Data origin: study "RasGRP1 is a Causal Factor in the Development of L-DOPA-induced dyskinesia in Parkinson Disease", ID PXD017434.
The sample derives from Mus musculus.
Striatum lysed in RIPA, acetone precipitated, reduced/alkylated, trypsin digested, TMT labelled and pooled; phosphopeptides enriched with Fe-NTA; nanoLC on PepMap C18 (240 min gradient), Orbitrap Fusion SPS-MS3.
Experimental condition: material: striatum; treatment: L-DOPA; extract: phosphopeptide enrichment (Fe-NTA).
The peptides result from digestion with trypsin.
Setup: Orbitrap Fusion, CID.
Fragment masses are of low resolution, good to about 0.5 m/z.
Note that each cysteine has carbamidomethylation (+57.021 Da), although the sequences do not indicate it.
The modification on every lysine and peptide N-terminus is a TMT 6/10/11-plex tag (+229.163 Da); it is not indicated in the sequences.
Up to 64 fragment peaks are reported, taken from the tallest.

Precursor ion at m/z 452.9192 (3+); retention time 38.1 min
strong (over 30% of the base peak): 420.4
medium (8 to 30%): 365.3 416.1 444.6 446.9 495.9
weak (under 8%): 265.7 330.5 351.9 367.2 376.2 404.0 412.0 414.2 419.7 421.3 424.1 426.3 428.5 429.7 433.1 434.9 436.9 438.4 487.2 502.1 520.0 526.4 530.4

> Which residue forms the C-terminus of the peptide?
K = lysine.

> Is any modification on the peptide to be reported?
Reportable modification: yes; phosphorylation on S5.

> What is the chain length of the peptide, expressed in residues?
The peptide is 8 residues long.

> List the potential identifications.
HPPVS[+79.9663]PGK
Reliability: near certain
Next best: nothing close

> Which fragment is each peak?
  365.3 b5-H3PO4++
  367.2 b1
  420.4 precursor-H3PO4+++
  495.9 y7++
  530.4 y3

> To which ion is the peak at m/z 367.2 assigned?
At m/z 367.2: b1, corresponding to the first residue (H), charge 1+.

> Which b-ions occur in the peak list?
b1.

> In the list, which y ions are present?
y3 and y7.

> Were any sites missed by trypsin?
Zero.